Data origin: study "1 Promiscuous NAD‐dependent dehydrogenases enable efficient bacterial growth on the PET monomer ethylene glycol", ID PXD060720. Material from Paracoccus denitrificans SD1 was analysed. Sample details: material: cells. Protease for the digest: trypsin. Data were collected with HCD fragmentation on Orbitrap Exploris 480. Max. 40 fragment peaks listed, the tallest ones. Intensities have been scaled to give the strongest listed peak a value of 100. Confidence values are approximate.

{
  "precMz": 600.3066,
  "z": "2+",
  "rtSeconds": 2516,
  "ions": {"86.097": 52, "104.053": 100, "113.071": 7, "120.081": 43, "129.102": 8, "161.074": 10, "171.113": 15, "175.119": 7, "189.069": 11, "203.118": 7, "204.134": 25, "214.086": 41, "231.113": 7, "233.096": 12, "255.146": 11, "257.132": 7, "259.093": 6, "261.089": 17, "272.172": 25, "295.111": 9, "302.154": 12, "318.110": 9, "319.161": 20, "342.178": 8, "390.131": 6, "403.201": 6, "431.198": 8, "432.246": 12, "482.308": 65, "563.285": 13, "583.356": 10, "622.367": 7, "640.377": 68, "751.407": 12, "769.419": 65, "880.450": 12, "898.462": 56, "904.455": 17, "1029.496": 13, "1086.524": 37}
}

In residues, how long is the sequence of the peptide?
Number of residues: 11.

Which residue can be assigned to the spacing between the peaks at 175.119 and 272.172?
Peak-to-peak difference 97.053; matches proline (P), residue mass 97.053.

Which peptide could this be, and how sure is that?
LGMEEGTPLPR (prob. 0.99)

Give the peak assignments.
mz,ion
86.097,immonium L/I
104.053,immonium M
161.074,int. GM-CO
171.113,b(2)+
175.119,y(1)+
189.069,int. GM
233.096,int. ME-CO
255.146,y(2)-NH3+
259.093,int. EE
261.089,int. ME
272.172,y(2)+
302.154,b(3)+
318.110,int. GME
390.131,int. MEE
403.201,a(4)+
431.198,b(4)+
482.308,y(4)+
583.356,y(5)+
622.367,y(6)-H2O+
640.377,y(6)+
751.407,y(7)-H2O+
769.419,y(7)+
880.450,y(8)-H2O+
898.462,y(8)+
1029.496,y(9)+
1086.524,y(10)+

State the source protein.
Phosphoribosylaminoimidazole-succinocarboxamide synthase (purC, A1B601), residues 106 to 116.